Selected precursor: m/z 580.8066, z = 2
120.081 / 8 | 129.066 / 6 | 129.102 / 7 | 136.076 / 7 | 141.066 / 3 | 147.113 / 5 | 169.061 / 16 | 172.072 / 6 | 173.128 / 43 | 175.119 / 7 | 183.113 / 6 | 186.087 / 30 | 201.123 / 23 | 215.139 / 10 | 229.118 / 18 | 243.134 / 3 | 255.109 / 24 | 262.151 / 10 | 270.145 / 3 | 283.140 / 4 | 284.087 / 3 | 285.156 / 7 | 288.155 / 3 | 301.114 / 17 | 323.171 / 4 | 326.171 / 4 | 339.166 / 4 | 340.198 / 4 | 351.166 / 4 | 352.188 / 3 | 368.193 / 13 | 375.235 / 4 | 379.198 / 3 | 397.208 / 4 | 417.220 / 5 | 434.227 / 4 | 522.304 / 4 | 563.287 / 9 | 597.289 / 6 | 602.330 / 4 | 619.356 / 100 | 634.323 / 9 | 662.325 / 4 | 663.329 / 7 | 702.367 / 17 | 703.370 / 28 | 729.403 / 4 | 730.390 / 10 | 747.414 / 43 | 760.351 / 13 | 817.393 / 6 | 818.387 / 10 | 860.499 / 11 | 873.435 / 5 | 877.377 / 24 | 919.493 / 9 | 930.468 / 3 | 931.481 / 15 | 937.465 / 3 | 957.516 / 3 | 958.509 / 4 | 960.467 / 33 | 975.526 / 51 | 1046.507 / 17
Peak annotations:
120.08,immonium F
169.06,b2-NH3
173.13,int IS-CO
175.12,y1
183.11,int IS-H2O
186.09,b2
201.12,int IS
229.12,int S(fo)I
262.15,y2
284.09,b3-NH3
301.11,b3
375.24,y3
522.30,y4
602.33,y5-NH3
619.36,y5
729.40,y6-H2O
730.39,y6-NH3
747.41,y6
860.50,y7
957.52,y8-H2O
975.53,y8
Interpretation: GQS(fo)IQPFISR
Probability correct: 0.90
Theoretical neutral mass: 1159.5986 Da
Share of listed intensity explained: 53%
Backbone bonds with an ion: 8 of 9
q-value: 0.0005
Protein match: Collagen alpha-5(IV) chain (COL4A5, P29400)
Order not shown by the fragments: G1-Q2

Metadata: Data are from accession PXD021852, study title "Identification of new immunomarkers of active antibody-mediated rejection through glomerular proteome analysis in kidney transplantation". The sample was sourced from Homo sapiens. Conditions of this sample: material: laser-microdissected glomeruli from FFPE kidney allograft biopsy. Proteins were cut into peptides with trypsin. The data come from Orbitrap Fusion Lumos.